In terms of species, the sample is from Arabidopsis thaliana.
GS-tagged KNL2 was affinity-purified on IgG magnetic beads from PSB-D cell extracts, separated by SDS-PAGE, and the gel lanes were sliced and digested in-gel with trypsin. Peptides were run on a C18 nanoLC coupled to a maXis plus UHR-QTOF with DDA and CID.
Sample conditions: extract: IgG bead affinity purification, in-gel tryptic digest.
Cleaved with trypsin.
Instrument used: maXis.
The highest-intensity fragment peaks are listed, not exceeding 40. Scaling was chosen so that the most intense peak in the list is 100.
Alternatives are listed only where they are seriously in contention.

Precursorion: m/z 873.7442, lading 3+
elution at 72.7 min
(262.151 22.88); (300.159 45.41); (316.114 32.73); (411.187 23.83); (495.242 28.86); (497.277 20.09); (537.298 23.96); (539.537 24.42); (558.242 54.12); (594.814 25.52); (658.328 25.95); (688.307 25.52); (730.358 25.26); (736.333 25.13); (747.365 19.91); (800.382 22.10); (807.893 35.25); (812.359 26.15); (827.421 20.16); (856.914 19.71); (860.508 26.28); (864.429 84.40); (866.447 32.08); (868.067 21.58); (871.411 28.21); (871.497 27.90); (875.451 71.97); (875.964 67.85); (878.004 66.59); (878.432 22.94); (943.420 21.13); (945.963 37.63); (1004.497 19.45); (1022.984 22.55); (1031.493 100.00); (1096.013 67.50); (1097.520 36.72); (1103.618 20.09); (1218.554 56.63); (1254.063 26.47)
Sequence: LADEEGNYLQDAWEHILTC(+57.02)VSR, good
Mods: carbamidomethylation on C19; Molecular formula: C113H171N31O39S; Calculated monoisotopic mass: 2618.2071 Da; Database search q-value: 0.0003; Measured neutral mass: 2618.211 Da
Annotation:
* 1031.493 = y17²⁺
* 864.429 = y14²⁺
* 1096.013 = y18²⁺
* 558.242 = b5
* 300.159 = b3
* 945.963 = y15²⁺
* 807.893 = y13²⁺
* 316.114 = int(ADE)
* 411.187 = b4-H2O
* 262.151 = y2
* 1022.984 = y17-NH3²⁺
* 868.067 = prec-NH3³⁺